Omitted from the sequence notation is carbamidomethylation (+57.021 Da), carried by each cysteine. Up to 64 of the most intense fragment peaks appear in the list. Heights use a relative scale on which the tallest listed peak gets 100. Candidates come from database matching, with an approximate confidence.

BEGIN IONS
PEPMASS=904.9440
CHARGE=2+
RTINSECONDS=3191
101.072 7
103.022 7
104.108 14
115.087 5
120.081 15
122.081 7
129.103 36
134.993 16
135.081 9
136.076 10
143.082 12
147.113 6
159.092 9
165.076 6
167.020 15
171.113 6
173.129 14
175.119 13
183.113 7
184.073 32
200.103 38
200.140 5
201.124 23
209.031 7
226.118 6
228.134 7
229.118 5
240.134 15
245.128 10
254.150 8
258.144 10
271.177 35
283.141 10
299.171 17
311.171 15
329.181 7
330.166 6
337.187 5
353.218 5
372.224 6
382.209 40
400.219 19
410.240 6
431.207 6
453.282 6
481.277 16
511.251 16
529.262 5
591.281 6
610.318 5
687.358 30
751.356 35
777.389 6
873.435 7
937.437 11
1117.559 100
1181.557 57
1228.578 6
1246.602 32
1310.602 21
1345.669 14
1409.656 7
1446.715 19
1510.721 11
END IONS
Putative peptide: AAGVTVEPFWPNM[Oxidation]FAR - very strong
Precursor error: +1.0 ppm; Explained intensity: 65%; Bond coverage: 9 of 15; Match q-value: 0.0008; Residues the ladder does not order: P8-F9, P11-A15
Fragment assignments: 175.119: y1, 751.356: y6, 937.437: y7, 1181.557: y9, 591.281: y9(2+), 1310.602: y10, 1409.656: y11, 1510.721: y12, 143.082: b2, 200.103: b3, 299.171: b4, 400.219: b5, 687.358: y6-CH4SO, 873.435: y7-CH4SO, 1117.559: y9-CH4SO, 1246.602: y10-CH4SO, 1345.669: y11-CH4SO, 1446.715: y12-CH4SO, 382.209: b5-H2O, 481.277: b6-H2O, 610.318: b7-H2O, 115.087: a2, 271.177: a4, 372.224: a5, 228.134: internal AGV, 240.134: internal GVT-H2O, 258.144: internal GVT, 329.181: internal AGVT, 330.166: internal TVE, 431.207: internal PFW, 120.081: immonium F, 159.092: immonium W

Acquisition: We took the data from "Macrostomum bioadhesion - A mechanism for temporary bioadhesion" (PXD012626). Source organism: Macrostomum lignano. Recorded for this sample: strain: DV1. Digested with trypsin. Which instrument and fragmentation? Q Exactive and HCD.